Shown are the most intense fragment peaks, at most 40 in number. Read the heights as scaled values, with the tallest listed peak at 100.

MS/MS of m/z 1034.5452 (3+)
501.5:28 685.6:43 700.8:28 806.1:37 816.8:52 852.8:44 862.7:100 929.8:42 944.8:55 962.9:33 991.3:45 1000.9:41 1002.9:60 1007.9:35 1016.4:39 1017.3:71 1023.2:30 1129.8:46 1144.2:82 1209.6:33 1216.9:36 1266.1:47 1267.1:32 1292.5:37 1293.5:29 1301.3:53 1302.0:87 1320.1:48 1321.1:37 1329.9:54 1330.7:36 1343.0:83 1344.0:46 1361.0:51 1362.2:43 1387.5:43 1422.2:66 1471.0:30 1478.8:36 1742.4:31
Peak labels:
501.5 y_5
685.6 y_7 +LA
816.8 y_8 +M
929.8 y_9 +I
1000.9 y_10 +A
1129.8 y_11 +E
1216.9 y_12 +S
1361.0 y_14 +GS
1343.0 b_13
700.8 b_14(2+) +G
1471.0 b_15 +A
1209.6 b_25(2+)
1266.1 b_26(2+) +L
1301.3 b_27(2+) +A
1329.9 b_28(2+) +G
1422.2 b_30(2+) +LA
806.1 b_17-H2O(2+)
862.7 b_18-H2O(2+)
1292.5 b_27-H2O(2+)
1344.0 b_13 M+1
1362.2 y_14 M+1
Possible sequences: {"LFNAPVGDSEQAIGAGTIGSSEAIMLAGLALK": "probable, 90%"}
Modified residues: none | Formula: C136H225N35O45S | Theoretical neutral mass: 3100.6115 Da | Share of listed intensity explained: 53% | Bonds covered: 14 of 31 | Measured neutral mass: 3100.614 Da

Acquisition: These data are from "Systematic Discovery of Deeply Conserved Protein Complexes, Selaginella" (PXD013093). Sample species: Selaginella moellendorffii. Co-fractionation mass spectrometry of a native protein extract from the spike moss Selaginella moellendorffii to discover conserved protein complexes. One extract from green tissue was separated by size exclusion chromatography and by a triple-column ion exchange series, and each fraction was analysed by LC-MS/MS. Experimental condition: run type: fraction series; material: green tissue; extract: native protein extract, size exclusion chromatography; fraction: SEC fraction 30. Digestion was done with trypsin. Run on Orbitrap Fusion Lumos. Expect fragment mass errors of up to 0.5 m/z.